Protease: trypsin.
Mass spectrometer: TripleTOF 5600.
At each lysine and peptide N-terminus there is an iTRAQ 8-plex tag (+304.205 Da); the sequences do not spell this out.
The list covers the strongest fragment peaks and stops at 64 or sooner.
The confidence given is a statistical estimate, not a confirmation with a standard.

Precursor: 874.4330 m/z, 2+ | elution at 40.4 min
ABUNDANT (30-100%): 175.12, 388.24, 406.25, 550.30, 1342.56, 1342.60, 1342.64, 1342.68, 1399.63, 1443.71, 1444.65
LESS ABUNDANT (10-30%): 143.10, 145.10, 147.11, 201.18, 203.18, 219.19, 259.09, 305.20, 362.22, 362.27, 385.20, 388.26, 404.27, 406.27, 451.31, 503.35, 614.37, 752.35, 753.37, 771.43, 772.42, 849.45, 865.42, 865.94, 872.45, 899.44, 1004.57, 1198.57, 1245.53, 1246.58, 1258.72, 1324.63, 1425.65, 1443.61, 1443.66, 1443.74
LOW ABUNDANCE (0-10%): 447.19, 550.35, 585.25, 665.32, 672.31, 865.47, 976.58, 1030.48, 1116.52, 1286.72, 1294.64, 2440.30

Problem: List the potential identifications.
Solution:
#1 TPSQMFSDFLDR	0.99

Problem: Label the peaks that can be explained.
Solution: 1342.60 [y11], 550.30 [y4], 175.12 [y1], 406.27 [b1], 1198.57 [b8], 865.42 [precursor-H2O++], 899.44 [y7], 752.35 [y6], 849.45 [b5], 665.32 [y5], 1030.48 [y8]

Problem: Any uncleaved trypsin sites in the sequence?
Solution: Zero.